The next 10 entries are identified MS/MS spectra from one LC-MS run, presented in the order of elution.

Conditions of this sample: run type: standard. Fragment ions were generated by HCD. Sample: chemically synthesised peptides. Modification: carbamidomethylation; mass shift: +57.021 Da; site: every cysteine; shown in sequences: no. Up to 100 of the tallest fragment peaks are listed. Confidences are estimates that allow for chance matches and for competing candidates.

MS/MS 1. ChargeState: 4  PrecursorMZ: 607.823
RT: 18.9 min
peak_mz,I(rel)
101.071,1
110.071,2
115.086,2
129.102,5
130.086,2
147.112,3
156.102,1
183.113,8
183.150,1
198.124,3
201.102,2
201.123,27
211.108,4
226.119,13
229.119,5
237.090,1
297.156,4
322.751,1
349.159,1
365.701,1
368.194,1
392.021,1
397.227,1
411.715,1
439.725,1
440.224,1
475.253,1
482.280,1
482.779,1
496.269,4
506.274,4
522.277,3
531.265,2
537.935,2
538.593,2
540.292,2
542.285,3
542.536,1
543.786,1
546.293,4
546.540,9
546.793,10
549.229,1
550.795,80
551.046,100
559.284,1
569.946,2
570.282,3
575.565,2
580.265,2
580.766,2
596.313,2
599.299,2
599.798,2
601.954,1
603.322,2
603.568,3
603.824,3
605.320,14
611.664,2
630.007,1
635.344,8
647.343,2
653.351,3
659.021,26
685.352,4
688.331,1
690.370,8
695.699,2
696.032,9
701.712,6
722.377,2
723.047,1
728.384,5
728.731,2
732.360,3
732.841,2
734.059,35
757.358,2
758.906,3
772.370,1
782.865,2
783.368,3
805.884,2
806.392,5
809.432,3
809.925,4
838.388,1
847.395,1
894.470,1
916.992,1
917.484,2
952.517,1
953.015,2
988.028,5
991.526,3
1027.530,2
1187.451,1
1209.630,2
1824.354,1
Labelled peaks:
147.11  y1 +K
1209.63  y11
605.32  y11^2
690.37  y13^2 +GL
758.91  y14^2 +H
506.27  y14^3
809.43  y15^2 +T
916.99  y17^2 +SK
611.66  y17^3
952.52  y18^2 +A
635.34  y18^3
988.03  y19^2 +A
659.02  y19^3
701.71  y20^3 +Q
734.06  y21^3 +P
550.80  y21^4
575.57  y22^4 +V
229.12  b2 +EV
596.31  b6
723.05  b21^3
129.10  y1-H2O
130.09  y1-NH3
653.35  y12-NH3^2
211.11  b2-H2O
894.47  b9-H2O
201.12  a2
603.32  parent-H2O^4
603.57  parent-NH3^4
297.16  int(PQA)
368.19  int(PQAA)
101.07  Q immonium
110.07  H immonium
551.05  y21^4 M+1
603.82  parent-NH3^4 M+1
953.02  y18^2 M+1
Leading candidate: EVPQAASKTHGLPQAARPQAQDK
Estimated probability: 0.99
PTMs: none | Elemental formula: C103H170N34O34 | Monoisotopic mass: 2427.2619 Da | Explained intensity: 69% | Bond coverage: 12 of 22

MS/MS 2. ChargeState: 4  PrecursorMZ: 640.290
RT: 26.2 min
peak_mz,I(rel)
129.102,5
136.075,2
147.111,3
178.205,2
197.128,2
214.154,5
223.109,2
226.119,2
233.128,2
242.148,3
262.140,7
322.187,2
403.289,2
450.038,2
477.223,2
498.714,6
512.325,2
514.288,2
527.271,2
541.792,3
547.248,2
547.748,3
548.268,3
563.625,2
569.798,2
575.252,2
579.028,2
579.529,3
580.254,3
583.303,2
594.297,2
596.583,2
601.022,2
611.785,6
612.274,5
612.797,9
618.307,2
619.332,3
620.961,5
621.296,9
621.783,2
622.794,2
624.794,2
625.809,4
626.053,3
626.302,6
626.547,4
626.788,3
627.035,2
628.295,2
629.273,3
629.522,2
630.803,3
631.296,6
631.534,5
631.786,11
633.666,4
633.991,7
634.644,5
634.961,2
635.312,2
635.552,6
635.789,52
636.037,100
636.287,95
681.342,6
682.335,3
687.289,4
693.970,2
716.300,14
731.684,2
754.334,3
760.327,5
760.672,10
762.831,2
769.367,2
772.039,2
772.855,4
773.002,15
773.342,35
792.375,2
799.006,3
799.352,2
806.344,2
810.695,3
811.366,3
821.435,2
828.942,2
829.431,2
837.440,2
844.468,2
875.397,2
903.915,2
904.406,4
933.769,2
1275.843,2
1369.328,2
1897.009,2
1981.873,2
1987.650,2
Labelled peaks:
147.11  y1 +K
262.14  y2 +D
498.71  y8^2
762.83  y13^2
806.34  y14^2 +S
629.27  y16^3 +HH
687.29  y18^3 +SS
716.30  y19^3 +S
773.00  y21^3 +GL
810.70  y22^3 +L
242.15  b2 +QL
129.10  y1-H2O
622.79  b12-H2O^2
772.86  b15-H2O^2
773.34  b15-NH3^2
903.92  b17-H2O^2
904.41  b17-NH3^2
214.15  a2
635.79  parent-H2O^4
636.04  parent-NH3^4
636.29  parent-NH3^4 M+1
Leading candidate: QLGLSSSHHSLDNADFDNKDDDK
Estimated probability: 0.90
PTMs: none | Elemental formula: C105H160N32O43 | Monoisotopic mass: 2557.1317 Da | Explained intensity: 60% | Bond coverage: 10 of 22

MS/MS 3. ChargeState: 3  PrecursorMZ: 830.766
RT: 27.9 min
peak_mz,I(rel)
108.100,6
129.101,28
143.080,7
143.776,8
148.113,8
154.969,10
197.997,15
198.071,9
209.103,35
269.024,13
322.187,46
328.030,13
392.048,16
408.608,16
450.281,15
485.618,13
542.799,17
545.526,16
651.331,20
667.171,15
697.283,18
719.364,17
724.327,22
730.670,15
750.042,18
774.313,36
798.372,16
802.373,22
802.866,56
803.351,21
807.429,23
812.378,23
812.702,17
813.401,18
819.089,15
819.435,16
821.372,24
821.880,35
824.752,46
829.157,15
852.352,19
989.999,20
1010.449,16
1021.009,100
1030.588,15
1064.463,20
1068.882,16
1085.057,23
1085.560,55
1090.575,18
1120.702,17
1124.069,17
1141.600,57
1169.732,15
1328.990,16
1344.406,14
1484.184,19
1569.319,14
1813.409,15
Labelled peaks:
1090.58  y11
1021.01  y19^2
1085.06  y20^2 +K
1141.60  y21^2 +L
209.10  b2 +AH
322.19  b3 +L
450.28  b4 +K
651.33  b11^2
1124.07  b21^2
129.10  y1-H2O
1085.56  y20^2 M+1
Leading candidate: AHLKPYEEIYGVSSTKTSAPSPK
Estimated probability: 0.90
PTMs: none | Elemental formula: C112H176N28O36 | Monoisotopic mass: 2489.2802 Da | Explained intensity: 32% | Bond coverage: 6 of 22

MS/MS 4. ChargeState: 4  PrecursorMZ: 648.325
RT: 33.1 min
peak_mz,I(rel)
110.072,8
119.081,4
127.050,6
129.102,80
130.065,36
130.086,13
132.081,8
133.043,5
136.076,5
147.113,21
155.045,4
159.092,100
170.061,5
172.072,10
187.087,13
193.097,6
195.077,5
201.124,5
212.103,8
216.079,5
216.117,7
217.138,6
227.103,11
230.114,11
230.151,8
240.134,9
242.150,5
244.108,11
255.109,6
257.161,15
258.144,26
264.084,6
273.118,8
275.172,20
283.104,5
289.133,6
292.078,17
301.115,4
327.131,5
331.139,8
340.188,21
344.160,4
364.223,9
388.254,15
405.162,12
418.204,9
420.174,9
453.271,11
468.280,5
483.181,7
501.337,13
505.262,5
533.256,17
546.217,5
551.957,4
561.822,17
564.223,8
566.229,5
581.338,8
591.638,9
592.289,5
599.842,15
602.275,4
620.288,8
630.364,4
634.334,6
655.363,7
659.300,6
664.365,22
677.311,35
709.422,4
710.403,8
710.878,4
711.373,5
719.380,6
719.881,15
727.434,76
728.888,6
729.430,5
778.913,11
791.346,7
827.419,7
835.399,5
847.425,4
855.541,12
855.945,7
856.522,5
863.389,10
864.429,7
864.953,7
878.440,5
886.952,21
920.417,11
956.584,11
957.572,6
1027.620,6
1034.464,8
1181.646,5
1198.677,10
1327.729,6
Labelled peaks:
147.11  y1 +K
275.17  y2 +Q
388.25  y3 +L
501.34  y4 +L
727.43  y6 +PE
364.22  y6^2
855.54  y7 +K
956.58  y8 +T
1027.62  y9 +A
1198.68  y11 +GN
599.84  y11^2
1327.73  y12 +E
664.37  y12^2
778.91  y14^2 +TQ
289.13  b2 +KC
420.17  b3 +M
533.26  b4 +I
620.29  b5 +S
677.31  b6 +G
863.39  b7 +W
920.42  b8 +G
1034.46  b9 +N
129.10  y1-H2O
130.09  y1-NH3
257.16  y2-H2O
258.14  y2-NH3
709.42  y6-H2O
710.40  y6-NH3
1181.65  y11-NH3
655.36  y12-H2O^2
719.38  y13-H2O^2
719.88  y13-NH3^2
827.42  y15-NH3^2
855.95  y16-NH3^2
602.28  b5-H2O
659.30  b6-H2O
505.26  a4
835.40  a7
172.07  int(GN)
201.12  int(IS)
212.10  int(TQ-H2O)
227.10  int(PE)
230.11  int(TQ)
230.15  int(TK)
242.15  int(LQ)
244.11  int(GW)
255.11  int(GNT-H2O)
264.08  int(CM-CO)
273.12  int(GNT)
283.10  int(EGN-H2O)
292.08  int(CM)
301.12  int(EGN)
331.14  int(SGW)
340.19  int(PEL)
405.16  int(CMI)
453.27  int(PELL)
468.28  int(KPEL)
133.04  C(cam) immonium
159.09  W immonium
Leading candidate: KCMISGWGNTQEGNATKPELLQK
Estimated probability: 0.99
PTMs: only the fixed ones | Elemental formula: C110H180N32O36S2 | Monoisotopic mass: 2589.2679 Da | Explained intensity: 74% | Bond coverage: 18 of 22

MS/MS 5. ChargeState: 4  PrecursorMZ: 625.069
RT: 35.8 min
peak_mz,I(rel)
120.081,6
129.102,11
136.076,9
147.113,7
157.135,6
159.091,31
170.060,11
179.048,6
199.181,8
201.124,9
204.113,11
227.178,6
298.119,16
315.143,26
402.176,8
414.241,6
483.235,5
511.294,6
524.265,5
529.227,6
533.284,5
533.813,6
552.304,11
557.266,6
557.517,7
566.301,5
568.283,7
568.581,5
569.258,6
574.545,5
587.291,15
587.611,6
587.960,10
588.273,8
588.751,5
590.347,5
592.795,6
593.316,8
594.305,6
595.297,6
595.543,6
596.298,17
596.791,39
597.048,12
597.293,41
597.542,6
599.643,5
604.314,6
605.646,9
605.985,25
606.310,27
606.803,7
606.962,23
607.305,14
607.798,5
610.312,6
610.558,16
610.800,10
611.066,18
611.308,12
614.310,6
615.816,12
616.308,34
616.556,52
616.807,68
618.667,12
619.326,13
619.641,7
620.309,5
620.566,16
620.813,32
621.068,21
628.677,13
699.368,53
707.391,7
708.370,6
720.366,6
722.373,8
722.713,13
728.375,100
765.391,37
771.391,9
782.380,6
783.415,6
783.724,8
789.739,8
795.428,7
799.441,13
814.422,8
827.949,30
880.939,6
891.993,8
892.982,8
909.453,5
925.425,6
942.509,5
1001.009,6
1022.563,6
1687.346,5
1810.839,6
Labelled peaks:
590.35  y11^2
707.39  y13^2 +PH
799.44  y15^2 +PS
827.95  y16^2 +G
552.30  y16^3
891.99  y17^2 +Q
942.51  y18^2 +T
628.68  y18^3
699.37  y20^3 +PD
728.38  y21^3 +S
315.14  b2 +WQ
402.18  b3 +S
298.12  b2-NH3
620.57  parent-H2O^4
620.81  parent-NH3^4
159.09  W immonium
621.07  parent-NH3^4 M+1
Leading candidate: WQSPDTQGPSPHLPRAGGWAVPR
Estimated probability: 0.90
PTMs: none | Elemental formula: C112H165N35O31 | Monoisotopic mass: 2496.2411 Da | Explained intensity: 30% | Bond coverage: 8 of 22

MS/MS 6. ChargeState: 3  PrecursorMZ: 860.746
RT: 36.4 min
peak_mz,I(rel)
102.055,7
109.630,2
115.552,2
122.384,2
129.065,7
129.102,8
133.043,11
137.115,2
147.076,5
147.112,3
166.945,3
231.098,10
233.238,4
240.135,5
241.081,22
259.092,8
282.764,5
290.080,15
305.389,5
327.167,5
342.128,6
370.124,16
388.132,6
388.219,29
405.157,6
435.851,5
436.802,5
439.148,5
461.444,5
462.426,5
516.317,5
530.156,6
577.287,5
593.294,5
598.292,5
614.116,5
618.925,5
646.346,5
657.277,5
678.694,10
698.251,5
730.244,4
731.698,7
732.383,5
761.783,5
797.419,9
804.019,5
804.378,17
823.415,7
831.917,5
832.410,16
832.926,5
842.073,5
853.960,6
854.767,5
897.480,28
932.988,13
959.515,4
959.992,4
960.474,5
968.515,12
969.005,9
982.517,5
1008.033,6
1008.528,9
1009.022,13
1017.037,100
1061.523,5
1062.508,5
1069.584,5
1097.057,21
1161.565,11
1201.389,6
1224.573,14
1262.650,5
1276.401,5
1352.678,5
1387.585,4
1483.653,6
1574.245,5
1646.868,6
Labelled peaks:
147.11  y1 +K
388.22  y4 +PSG
516.32  y5 +K
732.38  y7 +SE
960.47  y9 +NN
1061.52  y10 +T
1224.57  y11 +Y
1352.68  y12 +K
797.42  y14^2 +LQ
853.96  y15^2 +L
897.48  y16^2 +S
932.99  y17^2 +A
968.52  y18^2 +A
1017.04  y19^2 +P
1097.06  y20^2 +C
1161.57  y21^2 +E
259.09  b2 +EE
388.13  b3 +E
129.10  y1-H2O
959.52  y18-H2O^2
959.99  y18-NH3^2
1008.03  y19-H2O^2
1008.53  y19-NH3^2
241.08  b2-H2O
370.12  b3-H2O
530.16  b4-H2O
698.25  b6-H2O
102.06  a1
231.10  a2
240.14  int(PAA)
290.08  int(EC)
327.17  int(PAAS)
133.04  C(cam) immonium
1009.02  y19-NH3^2 M+1
Leading candidate: EEECPAASLLQKYTNNSEKPSGK
Estimated probability: 0.99
PTMs: only the fixed ones | Elemental formula: C108H174N30O41S | Monoisotopic mass: 2579.2173 Da | Explained intensity: 62% | Bond coverage: 16 of 22

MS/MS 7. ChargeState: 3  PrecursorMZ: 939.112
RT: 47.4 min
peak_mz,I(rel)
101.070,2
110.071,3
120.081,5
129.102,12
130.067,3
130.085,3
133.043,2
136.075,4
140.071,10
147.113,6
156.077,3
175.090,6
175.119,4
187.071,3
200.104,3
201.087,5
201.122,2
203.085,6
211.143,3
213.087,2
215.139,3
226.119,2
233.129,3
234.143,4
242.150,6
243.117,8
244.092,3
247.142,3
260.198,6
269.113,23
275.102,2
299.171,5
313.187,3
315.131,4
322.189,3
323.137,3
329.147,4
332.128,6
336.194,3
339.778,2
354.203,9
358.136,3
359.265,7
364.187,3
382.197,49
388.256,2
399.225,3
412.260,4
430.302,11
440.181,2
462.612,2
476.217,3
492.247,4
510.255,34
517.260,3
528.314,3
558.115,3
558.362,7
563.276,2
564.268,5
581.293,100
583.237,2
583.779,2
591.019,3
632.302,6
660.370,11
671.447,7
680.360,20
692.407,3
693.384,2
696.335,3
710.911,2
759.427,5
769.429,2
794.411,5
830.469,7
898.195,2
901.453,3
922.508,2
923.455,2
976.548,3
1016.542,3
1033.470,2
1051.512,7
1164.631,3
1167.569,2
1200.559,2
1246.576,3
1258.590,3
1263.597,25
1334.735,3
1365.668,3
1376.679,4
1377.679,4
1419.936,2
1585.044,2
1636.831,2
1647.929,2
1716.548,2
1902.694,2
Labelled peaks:
175.12  y1 +R
322.19  y2 +F
226.12  y3^2 +E
794.41  y6 +TKN
923.46  y7 +E
1051.51  y8 +Q
583.78  y9^2 +D
1263.60  y10 +P
632.30  y10^2
1376.68  y11 +I
1636.83  y13 +FI
203.09  b2 +MA
332.13  b3 +E
517.26  y8-H2O^2
1246.58  y10-NH3
175.09  a2
101.07  Q immonium
120.08  F immonium
136.08  Y immonium
1377.68  y11 M+1
Leading candidate: MAEYDLQNDVFIIPDQETKNEFR
Estimated probability: 0.99
PTMs: none | Elemental formula: C124H187N31O42S | Monoisotopic mass: 2814.3171 Da | Explained intensity: 17% | Bond coverage: 12 of 22

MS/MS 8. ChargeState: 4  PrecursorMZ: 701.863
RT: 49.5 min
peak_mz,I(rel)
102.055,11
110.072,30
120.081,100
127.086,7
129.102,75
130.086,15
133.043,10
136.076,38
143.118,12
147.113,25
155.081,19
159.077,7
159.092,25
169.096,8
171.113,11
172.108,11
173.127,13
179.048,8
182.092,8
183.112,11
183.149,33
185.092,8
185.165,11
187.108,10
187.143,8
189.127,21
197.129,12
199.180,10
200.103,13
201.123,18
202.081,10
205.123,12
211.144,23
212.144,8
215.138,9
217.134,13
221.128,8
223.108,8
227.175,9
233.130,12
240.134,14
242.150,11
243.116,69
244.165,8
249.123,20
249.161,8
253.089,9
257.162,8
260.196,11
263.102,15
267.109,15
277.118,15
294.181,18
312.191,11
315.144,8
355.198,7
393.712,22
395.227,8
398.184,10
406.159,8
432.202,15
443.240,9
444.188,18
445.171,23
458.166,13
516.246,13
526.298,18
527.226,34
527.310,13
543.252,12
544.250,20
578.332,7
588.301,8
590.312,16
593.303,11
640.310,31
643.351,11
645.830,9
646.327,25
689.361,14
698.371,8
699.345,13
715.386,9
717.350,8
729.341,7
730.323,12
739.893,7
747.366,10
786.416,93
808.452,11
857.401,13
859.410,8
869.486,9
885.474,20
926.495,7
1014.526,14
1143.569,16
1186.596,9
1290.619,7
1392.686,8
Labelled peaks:
147.11  y1 +K
260.20  y2 +I
526.30  y4 +HE
689.36  y5 +Y
786.42  y6 +P
393.71  y6^2
1014.53  y8 +EV
1143.57  y9 +E
200.10  b2 +QA
129.10  y1-H2O
130.09  y1-NH3
182.09  b2-H2O
444.19  b4-H2O
445.17  b4-NH3
543.25  b5-H2O
729.34  b6-H2O
730.32  b6-NH3
857.40  b7-H2O
1186.60  b10-NH3
593.30  b10-H2O^2
698.37  b12-H2O^2
172.11  a2
294.18  int(TPL-H2O)
312.19  int(TPL)
398.18  int(PYH)
406.16  int(FEE)
443.24  int(WQK)
527.23  int(PYHE)
588.30  int(PLTFE)
640.31  int(PYHEI)
717.35  int(PLTFEE)
102.06  E immonium
110.07  H immonium
120.08  F immonium
136.08  Y immonium
159.09  W immonium
Leading candidate: QAFDVWQKVTPLTFEEVPYHEIK
Estimated probability: 0.90
PTMs: none | Elemental formula: C133H194N30O37 | Monoisotopic mass: 2803.4221 Da | Explained intensity: 49% | Bond coverage: 8 of 22

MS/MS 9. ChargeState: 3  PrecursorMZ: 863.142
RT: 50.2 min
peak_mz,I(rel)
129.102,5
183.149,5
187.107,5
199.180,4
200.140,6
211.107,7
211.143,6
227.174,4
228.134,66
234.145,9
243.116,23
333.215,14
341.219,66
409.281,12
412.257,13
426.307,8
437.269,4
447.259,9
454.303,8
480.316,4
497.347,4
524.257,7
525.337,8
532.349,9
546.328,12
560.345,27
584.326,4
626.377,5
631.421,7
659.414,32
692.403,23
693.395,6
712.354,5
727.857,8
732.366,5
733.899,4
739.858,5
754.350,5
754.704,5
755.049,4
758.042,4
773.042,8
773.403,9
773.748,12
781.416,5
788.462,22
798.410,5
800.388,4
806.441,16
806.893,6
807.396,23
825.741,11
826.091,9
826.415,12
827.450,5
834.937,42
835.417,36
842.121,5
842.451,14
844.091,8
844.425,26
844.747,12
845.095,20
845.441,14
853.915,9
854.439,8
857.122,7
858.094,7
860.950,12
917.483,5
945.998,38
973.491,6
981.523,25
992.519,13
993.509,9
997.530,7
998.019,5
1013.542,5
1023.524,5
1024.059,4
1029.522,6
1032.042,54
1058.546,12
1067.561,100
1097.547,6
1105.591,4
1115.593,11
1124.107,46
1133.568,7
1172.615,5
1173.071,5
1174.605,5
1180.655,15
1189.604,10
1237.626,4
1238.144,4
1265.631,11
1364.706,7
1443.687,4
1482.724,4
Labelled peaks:
234.15  y2 +SK
333.22  y3 +V
692.40  y6 +PYV
806.44  y7 +N
992.52  y8 +W
1105.59  y9 +L
1265.63  y10 +C
1364.71  y11 +V
860.95  y14^2 +NNK
917.48  y15^2 +I
946.00  y16^2 +G
981.52  y17^2 +A
1032.04  y18^2 +T
1067.56  y19^2 +A
1124.11  y20^2 +I
1180.66  y21^2 +L
228.13  b2 +LN
341.22  b3 +L
454.30  b4 +I
525.34  b5 +A
626.38  b6 +T
129.10  y1-H2O
1023.52  y18-NH3^2
1058.55  y19-H2O^2
1115.59  y20-NH3^2
211.11  b2-NH3
437.27  b4-NH3
200.14  a2
426.31  a4
497.35  a5
857.12  parent-H2O^3
187.11  int(VS)
199.18  int(LI-CO)
227.17  int(LI)
412.26  int(NLIA)
Leading candidate: LNLIATAGINNKVCLWNPYVVSK
Estimated probability: 0.99
PTMs: only the fixed ones | Elemental formula: C118H191N31O32S | Monoisotopic mass: 2586.3992 Da | Explained intensity: 50% | Bond coverage: 16 of 22

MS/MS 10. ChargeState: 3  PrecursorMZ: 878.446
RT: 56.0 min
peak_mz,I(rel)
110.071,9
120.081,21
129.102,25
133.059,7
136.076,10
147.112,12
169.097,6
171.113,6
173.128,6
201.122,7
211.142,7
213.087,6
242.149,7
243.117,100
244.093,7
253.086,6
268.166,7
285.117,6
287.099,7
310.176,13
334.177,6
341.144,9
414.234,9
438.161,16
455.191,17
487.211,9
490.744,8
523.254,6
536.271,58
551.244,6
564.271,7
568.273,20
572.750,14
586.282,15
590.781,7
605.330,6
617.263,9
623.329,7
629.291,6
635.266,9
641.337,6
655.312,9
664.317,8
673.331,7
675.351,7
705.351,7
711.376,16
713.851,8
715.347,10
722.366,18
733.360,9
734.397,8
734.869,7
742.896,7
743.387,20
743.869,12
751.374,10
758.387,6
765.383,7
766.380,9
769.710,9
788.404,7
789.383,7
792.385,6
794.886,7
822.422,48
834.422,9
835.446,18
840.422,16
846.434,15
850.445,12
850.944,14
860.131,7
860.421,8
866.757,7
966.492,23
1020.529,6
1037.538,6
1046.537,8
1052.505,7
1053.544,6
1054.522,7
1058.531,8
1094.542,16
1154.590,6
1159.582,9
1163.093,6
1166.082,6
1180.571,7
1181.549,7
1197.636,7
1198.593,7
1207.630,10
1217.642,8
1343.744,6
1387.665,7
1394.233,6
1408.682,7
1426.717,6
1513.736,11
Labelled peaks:
147.11  y1 +K
310.18  y2 +Y
536.27  y4 +PE
722.37  y6 +SV
835.45  y7 +L
966.49  y8 +M
1094.54  y9 +Q
1207.63  y10 +L
711.38  b7
840.42  b8 +E
1052.51  b10 +PD
1180.57  b11 +Q
590.78  b11^2
664.32  b12^2 +F
1426.72  b13 +V
713.85  b13^2
834.42  b15^2 +LQ
129.10  y1-H2O
705.35  y6-NH3
1053.54  y18-NH3^2
1159.58  y20-H2O^2
822.42  b8-H2O
655.31  b12-H2O^2
1408.68  b13-H2O
341.14  int(PDQ)
120.08  F immonium
136.08  Y immonium
Leading candidate: EAPGRLSEPDQFVLQMLSVPEYK
Estimated probability: 0.99
PTMs: none | Elemental formula: C118H185N29O37S | Monoisotopic mass: 2632.3207 Da | Explained intensity: 36% | Bond coverage: 13 of 22